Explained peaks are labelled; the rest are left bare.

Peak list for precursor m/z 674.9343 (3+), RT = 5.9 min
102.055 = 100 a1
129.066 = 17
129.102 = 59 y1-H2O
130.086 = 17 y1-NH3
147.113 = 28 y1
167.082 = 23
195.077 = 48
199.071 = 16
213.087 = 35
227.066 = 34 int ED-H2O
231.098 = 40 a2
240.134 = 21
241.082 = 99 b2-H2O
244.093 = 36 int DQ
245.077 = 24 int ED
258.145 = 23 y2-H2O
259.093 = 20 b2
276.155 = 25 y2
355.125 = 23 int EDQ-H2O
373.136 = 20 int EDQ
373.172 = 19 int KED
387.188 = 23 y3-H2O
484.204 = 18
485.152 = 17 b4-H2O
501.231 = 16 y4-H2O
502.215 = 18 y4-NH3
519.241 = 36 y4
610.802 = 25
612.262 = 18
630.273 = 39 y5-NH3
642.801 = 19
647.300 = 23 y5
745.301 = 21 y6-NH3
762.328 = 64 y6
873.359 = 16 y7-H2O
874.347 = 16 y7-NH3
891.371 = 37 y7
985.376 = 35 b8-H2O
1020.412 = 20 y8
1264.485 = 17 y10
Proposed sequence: EEEDQKEDEEDQNEEK (0.99)
Modified residues: none
Mass error: -0.5 ppm
Share of listed intensity explained: 80%
Cleavages seen: 9 of 15
Protein match: High mobility group nucleosome-binding domain-containing protein 5 (HMGN5, P82970)
Protein positions: 126-141
Stretches of unproven order: E3-K6, E7-D8, N13-E14

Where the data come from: The sample under study is from Homo sapiens. Sample details: material: T lymphocyte nuclei; silac mix: resting vs IL-2 stimulated 5 min. The peptide ions were fragmented by HCD.